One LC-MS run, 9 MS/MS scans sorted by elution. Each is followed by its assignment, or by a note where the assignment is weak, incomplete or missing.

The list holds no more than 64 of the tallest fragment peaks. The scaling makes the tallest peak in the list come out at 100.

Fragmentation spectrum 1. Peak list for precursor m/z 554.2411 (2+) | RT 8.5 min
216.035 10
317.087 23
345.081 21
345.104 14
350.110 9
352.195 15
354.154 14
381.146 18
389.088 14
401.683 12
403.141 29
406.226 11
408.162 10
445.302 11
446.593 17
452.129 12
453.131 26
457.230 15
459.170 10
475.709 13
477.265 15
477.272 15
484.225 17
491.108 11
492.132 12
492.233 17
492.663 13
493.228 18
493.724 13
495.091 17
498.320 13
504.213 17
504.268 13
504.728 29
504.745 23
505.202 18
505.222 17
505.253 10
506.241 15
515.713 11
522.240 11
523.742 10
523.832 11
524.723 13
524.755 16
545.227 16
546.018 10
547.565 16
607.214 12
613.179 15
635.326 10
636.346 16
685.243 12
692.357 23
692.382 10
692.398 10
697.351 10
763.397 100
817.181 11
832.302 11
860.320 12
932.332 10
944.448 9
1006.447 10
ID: TY[Phospho]AGGTASATK
P(correct): 0.98
Formula: C43H71N12O20P | Source protein: Isoform 5 of Calpastatin (CAST, P20810-5)
Fragment matches: [(317.09, "a2"), (345.08, "b2"), (406.23, "y4"), (477.27, "y5"), (505.25, "precursor-98(2+)"), (545.23, "precursor-18(2+)"), (635.33, "y7"), (692.36, "y8"), (763.40, "y9"), (860.32, "b9")]

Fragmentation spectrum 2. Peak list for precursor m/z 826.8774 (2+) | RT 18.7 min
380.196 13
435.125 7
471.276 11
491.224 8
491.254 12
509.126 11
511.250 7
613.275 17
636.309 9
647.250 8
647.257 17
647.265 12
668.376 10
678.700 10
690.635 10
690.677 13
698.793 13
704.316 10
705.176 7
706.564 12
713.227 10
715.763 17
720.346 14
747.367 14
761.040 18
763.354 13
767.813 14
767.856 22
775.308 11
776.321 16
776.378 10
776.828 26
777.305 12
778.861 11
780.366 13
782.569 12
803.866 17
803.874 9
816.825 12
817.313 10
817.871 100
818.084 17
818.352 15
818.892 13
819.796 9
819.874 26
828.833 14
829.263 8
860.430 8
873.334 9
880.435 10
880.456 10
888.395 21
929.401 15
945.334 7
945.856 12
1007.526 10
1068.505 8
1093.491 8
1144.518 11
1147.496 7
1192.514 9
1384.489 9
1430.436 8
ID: EHIEQQIQTY[Phospho]QR
P(correct): 0.90
Formula: C67H106N21O26P | Source protein: Exocyst complex component 7 (EXOC7, Q9UPT5)
Fragment matches: [(380.20, "b3"), (491.22, "b4-18"), (647.26, "y4"), (775.31, "y5"), (817.87, "precursor-18(2+)"), (818.35, "precursor-17(2+)"), (860.43, "b7-18"), (888.40, "y6"), (1144.52, "y8")]

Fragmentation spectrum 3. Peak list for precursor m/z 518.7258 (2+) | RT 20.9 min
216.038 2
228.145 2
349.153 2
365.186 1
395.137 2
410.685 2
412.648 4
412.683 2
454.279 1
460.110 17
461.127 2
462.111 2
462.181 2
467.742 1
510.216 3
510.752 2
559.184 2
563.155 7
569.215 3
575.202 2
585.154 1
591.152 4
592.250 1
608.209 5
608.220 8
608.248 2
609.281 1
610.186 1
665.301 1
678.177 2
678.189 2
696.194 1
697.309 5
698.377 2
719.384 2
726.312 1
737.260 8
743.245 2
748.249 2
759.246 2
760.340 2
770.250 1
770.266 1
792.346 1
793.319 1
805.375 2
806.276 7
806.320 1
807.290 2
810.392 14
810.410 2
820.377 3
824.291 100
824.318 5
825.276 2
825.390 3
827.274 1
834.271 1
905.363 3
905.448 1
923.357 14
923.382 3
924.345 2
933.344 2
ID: LVSEY[Phospho]MSK
P(correct): 0.95
Formula: C42H70N9O17PS | Source protein: Alcohol dehydrogenase class-3 (ADH5, P11766)
Fragment matches: [(365.19, "y3"), (412.65, "y6(2+)"), (460.11, "internal SEY[Phospho]"), (462.11, "internal Y[Phospho]MS"), (462.18, "y7(2+)"), (510.22, "precursor-17(2+)"), (559.18, "internal VSEY[Phospho]"), (591.15, "internal SEY[Phospho]M"), (608.22, "y4"), (737.26, "y5"), (806.28, "y6-18"), (824.29, "y6"), (905.36, "y7-18"), (923.36, "y7")]

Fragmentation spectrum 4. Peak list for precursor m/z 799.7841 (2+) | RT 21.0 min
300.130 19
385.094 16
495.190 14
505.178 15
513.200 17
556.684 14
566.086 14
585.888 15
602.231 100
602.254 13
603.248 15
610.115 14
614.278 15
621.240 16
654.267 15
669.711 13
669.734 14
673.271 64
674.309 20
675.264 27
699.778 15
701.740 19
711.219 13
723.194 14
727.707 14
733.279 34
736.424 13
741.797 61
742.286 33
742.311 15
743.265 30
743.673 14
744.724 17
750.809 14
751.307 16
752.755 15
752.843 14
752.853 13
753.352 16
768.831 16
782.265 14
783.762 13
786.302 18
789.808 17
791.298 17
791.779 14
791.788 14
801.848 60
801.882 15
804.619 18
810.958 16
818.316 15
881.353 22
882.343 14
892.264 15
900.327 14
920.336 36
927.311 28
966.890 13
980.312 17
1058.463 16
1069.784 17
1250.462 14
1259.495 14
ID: NQGGSS[Phospho]WEAPY[Phospho]SR
P(correct): 0.50
Not ruled out: NQGGS[Phospho]SWEAPY[Phospho]SR (prob. 0.30)
Source protein: DBIRD complex subunit ZNF326 (ZNF326, Q5BKZ1)
Fragment matches (best match): [(300.13, "b3"), (505.18, "y3"), (513.20, "b6-98"), (602.23, "y4"), (669.73, "y11-18(2+)"), (673.27, "y5"), (750.81, "precursor-98(2+)"), (751.31, "precursor-98(2+) 13C"), (980.31, "b9-17")]

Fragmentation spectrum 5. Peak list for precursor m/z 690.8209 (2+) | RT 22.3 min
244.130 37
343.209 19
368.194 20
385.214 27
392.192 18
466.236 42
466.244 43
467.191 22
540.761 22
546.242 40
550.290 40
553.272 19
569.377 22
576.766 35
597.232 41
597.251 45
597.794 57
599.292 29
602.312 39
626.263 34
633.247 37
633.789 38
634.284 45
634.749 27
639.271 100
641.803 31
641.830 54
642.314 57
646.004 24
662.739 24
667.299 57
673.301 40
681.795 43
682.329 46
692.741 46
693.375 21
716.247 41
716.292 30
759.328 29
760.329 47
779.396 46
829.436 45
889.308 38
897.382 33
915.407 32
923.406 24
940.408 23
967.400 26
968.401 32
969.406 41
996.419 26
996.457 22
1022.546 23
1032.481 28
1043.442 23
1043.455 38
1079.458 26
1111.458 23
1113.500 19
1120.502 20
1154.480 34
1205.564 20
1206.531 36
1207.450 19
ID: IRDY[Phospho]SLSGAYR
P(correct): 0.99
Formula: C57H90N17O21P | Source protein: Pseudouridylate synthase 7 homolog (PUS7, Q96PZ0)
Fragment matches: [(368.19, "b3-17"), (385.21, "b3"), (392.19, "y3-17"), (466.24, "y4"), (553.27, "y5"), (634.28, "y10(2+)"), (641.83, "precursor-98(2+)"), (897.38, "b7-18"), (915.41, "b7"), (996.42, "y8"), (1043.46, "b9"), (1111.46, "y9"), (1206.53, "b10")]

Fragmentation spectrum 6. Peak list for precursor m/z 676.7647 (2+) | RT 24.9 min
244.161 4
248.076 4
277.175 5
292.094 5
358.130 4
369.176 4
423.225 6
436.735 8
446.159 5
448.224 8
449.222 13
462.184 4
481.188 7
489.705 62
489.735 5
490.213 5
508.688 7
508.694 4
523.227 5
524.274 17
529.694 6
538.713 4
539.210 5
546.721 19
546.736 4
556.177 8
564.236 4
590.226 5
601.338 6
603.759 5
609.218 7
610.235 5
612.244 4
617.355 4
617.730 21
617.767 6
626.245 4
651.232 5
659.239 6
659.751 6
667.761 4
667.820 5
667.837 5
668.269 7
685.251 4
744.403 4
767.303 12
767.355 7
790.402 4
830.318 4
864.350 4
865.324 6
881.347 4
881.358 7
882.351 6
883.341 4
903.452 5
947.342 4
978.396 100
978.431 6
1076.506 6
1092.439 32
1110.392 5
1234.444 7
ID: EMNPNY[Phospho]TEFK
P(correct): 0.99
Formula: C56H82N13O22PS
Fragment matches: [(423.23, "y3"), (481.19, "y7-17(2+)"), (489.71, "y7(2+)"), (524.27, "y4"), (546.72, "y8(2+)"), (612.24, "y9(2+)"), (667.76, "precursor-18(2+)"), (668.27, "precursor-18(2+) 13C"), (767.30, "y5"), (881.35, "y6"), (978.40, "y7"), (1092.44, "y8")]

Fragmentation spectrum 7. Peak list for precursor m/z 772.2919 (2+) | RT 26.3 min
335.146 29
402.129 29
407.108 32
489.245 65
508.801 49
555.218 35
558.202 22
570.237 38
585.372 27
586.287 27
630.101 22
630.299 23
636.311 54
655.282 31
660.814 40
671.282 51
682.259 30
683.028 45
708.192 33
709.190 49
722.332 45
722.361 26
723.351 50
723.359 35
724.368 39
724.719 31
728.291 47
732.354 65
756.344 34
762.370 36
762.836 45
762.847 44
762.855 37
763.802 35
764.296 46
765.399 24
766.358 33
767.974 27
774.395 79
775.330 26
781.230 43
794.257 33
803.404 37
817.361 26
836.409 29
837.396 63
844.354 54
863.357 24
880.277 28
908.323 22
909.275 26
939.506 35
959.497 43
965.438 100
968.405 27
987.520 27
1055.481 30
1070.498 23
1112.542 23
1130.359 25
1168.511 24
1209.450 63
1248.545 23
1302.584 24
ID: DGYY[Phospho]EAEFGQER
P(correct): 0.70
Not ruled out: DGY[Phospho]YEAEFGQER (prob. 0.20)
Source protein: Proto-oncogene c-Rel (REL, Q04864)
Fragment matches (best match): [(489.25, "y4"), (636.31, "y5"), (708.19, "b5"), (965.44, "y8")]

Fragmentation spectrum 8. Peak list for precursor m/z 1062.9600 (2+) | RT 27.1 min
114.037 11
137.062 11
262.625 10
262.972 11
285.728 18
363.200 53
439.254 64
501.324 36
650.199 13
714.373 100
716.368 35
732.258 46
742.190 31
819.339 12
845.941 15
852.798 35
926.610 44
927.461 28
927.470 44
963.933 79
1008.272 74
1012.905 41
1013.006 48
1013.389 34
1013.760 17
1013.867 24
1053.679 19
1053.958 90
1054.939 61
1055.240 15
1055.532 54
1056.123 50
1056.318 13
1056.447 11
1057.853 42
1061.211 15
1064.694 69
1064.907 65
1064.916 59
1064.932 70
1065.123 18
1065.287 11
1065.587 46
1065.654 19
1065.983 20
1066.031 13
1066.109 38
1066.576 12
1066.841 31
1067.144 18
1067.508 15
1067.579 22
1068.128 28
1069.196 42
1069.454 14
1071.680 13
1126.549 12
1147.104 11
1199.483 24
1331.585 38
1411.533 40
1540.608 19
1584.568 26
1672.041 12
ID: KLDVEEPDSANSSFY[Phospho]STR
P(correct): 0.60
Fragment matches: [(363.20, "y3"), (439.25, "b4-17"), (714.37, "b6"), (1053.96, "precursor-18(2+)"), (1199.48, "y10"), (1540.61, "y13")]

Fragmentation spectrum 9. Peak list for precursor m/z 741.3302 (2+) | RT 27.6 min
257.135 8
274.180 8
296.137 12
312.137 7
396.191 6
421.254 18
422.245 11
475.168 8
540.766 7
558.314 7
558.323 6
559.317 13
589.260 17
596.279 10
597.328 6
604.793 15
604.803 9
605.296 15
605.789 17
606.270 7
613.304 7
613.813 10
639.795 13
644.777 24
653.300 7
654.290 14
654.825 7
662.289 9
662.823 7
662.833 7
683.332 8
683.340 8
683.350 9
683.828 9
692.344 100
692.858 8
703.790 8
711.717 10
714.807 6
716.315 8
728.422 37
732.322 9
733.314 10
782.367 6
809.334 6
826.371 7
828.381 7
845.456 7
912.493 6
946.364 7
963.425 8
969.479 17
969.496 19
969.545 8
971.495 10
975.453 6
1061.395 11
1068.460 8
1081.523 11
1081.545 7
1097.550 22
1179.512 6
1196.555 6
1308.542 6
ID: SAQQGS[Phospho]DGLHFVR
P(correct): 0.99
Formula: C59H93N20O23P | Source protein: WD repeat-containing protein 62 (WDR62, O43379)
Fragment matches: [(421.25, "y3"), (558.31, "y4"), (589.26, "y10-18(2+)"), (605.30, "b12-98(2+)"), (613.30, "y11-98(2+)"), (653.30, "y11-18(2+)"), (662.29, "y11(2+)"), (692.34, "precursor-98(2+)"), (728.42, "y6"), (732.32, "precursor-18(2+)"), (826.37, "b9-98"), (963.43, "b10-98"), (969.50, "y9-98"), (1061.40, "b10"), (1097.55, "y10-98")]

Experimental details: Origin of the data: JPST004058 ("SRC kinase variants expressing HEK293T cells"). Source species: Homo sapiens. Conditions of this sample: strain: HEK293T; material: cell lysate; extract: TiO2 phosphopeptide enrichment. Digested with trypsin.